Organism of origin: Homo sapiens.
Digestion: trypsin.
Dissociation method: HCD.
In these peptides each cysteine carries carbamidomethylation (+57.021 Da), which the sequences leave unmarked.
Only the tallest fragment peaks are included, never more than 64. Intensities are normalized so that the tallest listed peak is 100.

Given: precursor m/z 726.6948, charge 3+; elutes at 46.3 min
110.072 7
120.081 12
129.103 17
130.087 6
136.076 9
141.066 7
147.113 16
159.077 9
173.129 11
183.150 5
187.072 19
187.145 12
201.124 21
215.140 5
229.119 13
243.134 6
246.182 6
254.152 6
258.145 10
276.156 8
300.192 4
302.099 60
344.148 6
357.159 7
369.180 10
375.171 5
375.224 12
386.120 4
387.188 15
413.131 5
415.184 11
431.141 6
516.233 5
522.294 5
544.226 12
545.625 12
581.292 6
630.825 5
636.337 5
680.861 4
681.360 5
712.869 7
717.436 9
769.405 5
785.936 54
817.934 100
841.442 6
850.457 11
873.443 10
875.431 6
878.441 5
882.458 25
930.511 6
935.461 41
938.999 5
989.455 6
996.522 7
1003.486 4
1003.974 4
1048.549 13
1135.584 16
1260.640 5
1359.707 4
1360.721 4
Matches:
* ADDLEPIM(ox)ELGRGAYGVVEK (90%)
Chemical formula: C94H152N24O33S
Monoisotopic mass: 2177.0674 Da
Explained intensity: 64%
Cleavages seen: 9 of 19
From protein: Dual specificity mitogen-activated protein kinase kinase 6 (MAP2K6, P52564)
Measured neutral mass: 2177.063 Da
Labelled peaks: 129.103 y1-H2O+ | 130.087 y1-NH3+ | 136.076 Y immonium | 147.113 y1+ | 159.077 a2+ | 187.072 b2+ | 201.124 internal DL-CO | 215.140 internal LE-CO | 229.119 internal DL | 243.134 internal LE | 258.145 y2-H2O+ | 276.156 y2+ | 302.099 b3+ | 344.148 internal DDL | 375.224 y3+ | 387.188 a4+ | 415.184 b4+ | 516.233 a5+ | 544.226 b5+ | 712.869 y13++ | 769.405 y14++ | 785.936 y15-CH4SO++ | 817.934 y15++ | 850.457 y16-CH4SO++ | 873.443 y16-H2O++ | 882.458 y16++ | 938.999 y17++ | 996.522 y18++ | 1360.721 y13-CH4SO+